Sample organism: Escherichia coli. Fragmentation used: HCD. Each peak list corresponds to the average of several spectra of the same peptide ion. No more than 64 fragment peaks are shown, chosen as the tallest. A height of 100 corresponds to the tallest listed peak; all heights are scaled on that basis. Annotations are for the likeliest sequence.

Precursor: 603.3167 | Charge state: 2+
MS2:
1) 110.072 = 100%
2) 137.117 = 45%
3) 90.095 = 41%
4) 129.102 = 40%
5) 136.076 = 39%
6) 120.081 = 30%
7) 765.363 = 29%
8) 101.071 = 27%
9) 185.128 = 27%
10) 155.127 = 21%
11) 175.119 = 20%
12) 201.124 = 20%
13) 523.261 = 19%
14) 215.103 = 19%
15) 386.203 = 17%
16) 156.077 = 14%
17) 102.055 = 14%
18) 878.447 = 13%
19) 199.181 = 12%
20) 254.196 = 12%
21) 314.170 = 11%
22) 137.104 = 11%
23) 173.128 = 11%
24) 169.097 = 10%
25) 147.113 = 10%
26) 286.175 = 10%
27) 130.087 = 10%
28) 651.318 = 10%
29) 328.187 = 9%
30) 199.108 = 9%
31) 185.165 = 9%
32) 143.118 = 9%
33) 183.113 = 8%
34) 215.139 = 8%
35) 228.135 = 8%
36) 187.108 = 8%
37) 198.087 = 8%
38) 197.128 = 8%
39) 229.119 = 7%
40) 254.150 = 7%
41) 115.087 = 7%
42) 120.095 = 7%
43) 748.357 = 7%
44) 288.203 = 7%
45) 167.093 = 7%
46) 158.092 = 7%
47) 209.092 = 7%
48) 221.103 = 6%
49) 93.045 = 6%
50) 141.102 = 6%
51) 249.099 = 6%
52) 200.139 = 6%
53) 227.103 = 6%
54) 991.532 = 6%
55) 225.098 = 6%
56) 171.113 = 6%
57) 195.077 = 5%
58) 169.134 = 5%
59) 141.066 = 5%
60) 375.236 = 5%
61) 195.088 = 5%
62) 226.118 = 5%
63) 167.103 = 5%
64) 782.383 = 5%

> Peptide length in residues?
The peptide is 10 residues long.

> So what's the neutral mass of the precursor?
By the relation M = (m/z − 1.00728) × 2, M is 1204.619 Da.

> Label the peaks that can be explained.
y1+ +R(+10) = 185.128, y3+ +SN = 386.203, y4+ +H = 523.261, y5+ +Q = 651.318, y6+ +N = 765.363, y7+ +L = 878.447, y8+ +L = 991.532, b2+ +VD = 215.103, b3+ +L = 328.187, a2+ = 187.108, Imm-Q = 101.071, Imm-H = 110.072

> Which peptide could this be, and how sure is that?
VDLLNQHSNR(+10) (confidence 99%)

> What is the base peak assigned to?
m/z: 110.072 | Ion: Imm-H | Description: the immonium ion of histidine

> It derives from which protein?
Catalase-peroxidase (katG, P13029), residues 43 to 52.

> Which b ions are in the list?
b2 and b3.

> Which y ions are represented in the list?
y1, y3, y4, y5, y6, y7 and y8.